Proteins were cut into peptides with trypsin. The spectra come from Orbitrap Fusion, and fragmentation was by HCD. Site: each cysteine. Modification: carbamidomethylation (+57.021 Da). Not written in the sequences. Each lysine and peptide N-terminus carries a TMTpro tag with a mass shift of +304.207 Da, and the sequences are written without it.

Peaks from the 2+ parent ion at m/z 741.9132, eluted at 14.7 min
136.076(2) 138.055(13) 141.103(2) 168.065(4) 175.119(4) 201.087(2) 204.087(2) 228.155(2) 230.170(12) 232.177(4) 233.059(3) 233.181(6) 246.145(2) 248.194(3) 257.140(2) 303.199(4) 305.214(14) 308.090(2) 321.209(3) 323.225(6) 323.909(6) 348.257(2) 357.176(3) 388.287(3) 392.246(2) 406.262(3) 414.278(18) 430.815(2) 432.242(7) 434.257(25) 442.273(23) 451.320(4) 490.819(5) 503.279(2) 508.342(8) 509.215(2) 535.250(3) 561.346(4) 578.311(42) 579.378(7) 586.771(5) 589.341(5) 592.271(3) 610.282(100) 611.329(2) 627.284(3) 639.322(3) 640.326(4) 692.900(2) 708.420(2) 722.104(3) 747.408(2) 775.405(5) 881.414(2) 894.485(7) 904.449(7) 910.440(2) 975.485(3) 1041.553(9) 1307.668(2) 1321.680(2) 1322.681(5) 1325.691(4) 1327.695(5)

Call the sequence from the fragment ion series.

From precursor m/z 741.9132 and charge 2+, the neutral mass comes to 1481.812 Da.

y ions read from the C-terminal end; the starting point is water plus a proton (19.018):
y1 451.320: +432.302 = K(+304.21)
y2 508.342: +57.022 = G
y3 579.378: +71.036 = A
y4 708.420: +129.042 = E
y? 894.485: +186.065 = a gap consistent with W, or A + D, or E + G
y? 1041.553: +147.068 = F
Final y -> MH+: 441.27 = H with the terminal +304.21

b series, reading in from the N-terminus, initial value a proton (1.007):
b1 442.273: +441.266 = H with the terminal +304.21
b2 589.341: +147.068 = F
b? 775.405: +186.064 = a gap consistent with W, or A + D, or E + G
b? 904.449: +129.044 = E
b? 975.485: +71.036 = A
Remainder from the last b ion to MH+ minus water: 489.32 = a gap consistent with G + K(+304.21)

That gives HF[186.064 Da]EAGK; these steps do not settle the rest.

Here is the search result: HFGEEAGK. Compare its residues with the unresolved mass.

GE accounts for the 186.064 gap (calc. 186.064).
The whole peptide comes to 1481.812 Da, against 1481.812 measured.

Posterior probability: 0.99
Fragment ions:
305.214	intact tag
414.278	a1
442.273	b1
451.320	y1
508.342	y2
561.346	a2
579.378	y3
589.341	b2
708.420	y4
747.408	a4
775.405	b4
894.485	y6
904.449	b5
975.485	b6
1041.553	y7